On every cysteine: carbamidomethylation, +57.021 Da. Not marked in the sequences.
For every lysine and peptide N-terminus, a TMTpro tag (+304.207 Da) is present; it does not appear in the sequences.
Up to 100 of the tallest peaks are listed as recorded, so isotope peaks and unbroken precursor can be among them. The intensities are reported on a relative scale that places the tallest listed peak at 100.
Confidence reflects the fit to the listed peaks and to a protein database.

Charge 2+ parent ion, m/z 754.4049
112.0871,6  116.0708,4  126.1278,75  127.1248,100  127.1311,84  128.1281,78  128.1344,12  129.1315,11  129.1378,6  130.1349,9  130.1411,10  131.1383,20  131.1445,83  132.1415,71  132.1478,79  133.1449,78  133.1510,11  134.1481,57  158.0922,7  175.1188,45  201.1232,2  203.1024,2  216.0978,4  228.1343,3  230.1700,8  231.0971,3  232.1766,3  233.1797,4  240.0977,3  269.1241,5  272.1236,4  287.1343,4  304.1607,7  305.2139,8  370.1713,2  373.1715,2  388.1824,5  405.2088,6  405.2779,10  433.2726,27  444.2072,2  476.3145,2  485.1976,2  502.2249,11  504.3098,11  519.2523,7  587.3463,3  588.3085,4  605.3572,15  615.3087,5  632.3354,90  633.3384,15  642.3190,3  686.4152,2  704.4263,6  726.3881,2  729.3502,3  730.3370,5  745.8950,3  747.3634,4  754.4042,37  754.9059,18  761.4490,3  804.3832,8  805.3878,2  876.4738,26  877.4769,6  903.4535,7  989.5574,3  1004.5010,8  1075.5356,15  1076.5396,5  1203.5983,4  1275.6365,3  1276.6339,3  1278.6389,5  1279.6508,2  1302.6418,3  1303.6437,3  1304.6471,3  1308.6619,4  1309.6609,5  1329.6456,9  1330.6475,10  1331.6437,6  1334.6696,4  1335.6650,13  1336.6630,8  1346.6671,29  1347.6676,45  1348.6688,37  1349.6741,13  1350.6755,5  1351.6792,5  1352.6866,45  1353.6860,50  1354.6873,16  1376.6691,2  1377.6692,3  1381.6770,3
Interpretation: QATVGDINTER
Confidence: 0.99
Alternatives: none in contention
Modifications: only the fixed ones
Formula: C56[13C]7H107N17[15N]2O23
Theoretical neutral mass: 1506.7963 Da
Precursor mass error: -0.7 ppm
Bonds covered: 10 of 10
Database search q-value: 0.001
Assignments: 175.1188 -> y(1), 304.1607 -> y(2), 405.2088 -> y(3), 519.2523 -> y(4), 632.3354 -> y(5), 747.3634 -> y(6), 804.3832 -> y(7), 903.4535 -> y(8), 1004.5010 -> y(9), 1075.5356 -> y(10), 433.2726 -> b(1), 504.3098 -> b(2), 605.3572 -> b(3), 704.4263 -> b(4), 761.4490 -> b(5), 876.4738 -> b(6), 989.5574 -> b(7), 158.0922 -> y(1)-NH3, 287.1343 -> y(2)-NH3, 388.1824 -> y(3)-NH3, 502.2249 -> y(4)-NH3, 615.3087 -> y(5)-NH3, 729.3502 -> y(6)-H2O, 730.3370 -> y(6)-NH3, 587.3463 -> b(3)-H2O, 686.4152 -> b(4)-H2O, 405.2779 -> a(1), 476.3145 -> a(2), 745.8950 -> precursor-NH3++, 754.4042 -> precursor++, 201.1232 -> TV internal, 203.1024 -> TE-CO internal, 216.0978 -> NT internal, 228.1343 -> IN internal, 231.0971 -> TE internal, 272.1236 -> VGD internal, 373.1715 -> TVGD internal, 444.2072 -> DINT internal, 112.0871 -> R-NH3 immonium, 305.2139 -> cleaved tag, 126.1278 -> tag reporter, 127.1248 -> tag reporter, 127.1311 -> tag reporter, 128.1281 -> tag reporter, 128.1344 -> tag reporter, 129.1315 -> tag reporter, 129.1378 -> tag reporter, 130.1349 -> tag reporter, 130.1411 -> tag reporter, 131.1383 -> tag reporter, 131.1445 -> tag reporter, 132.1415 -> tag reporter, 132.1478 -> tag reporter, 133.1449 -> tag reporter, 133.1510 -> tag reporter, 134.1481 -> tag reporter, 633.3384 -> y(5) 13C, 754.9059 -> precursor++ 13C, 805.3878 -> y(7) 13C, 877.4769 -> b(6) 13C, 1076.5396 -> y(10) 13C

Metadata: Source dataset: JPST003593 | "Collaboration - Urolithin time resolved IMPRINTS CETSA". The sample originates from Homo sapiens. Sample conditions: strain: HEK293; material: cells; fraction: 2. The proteins had been digested by trypsin. The instrument was Q Exactive, and the fragmentation method was HCD.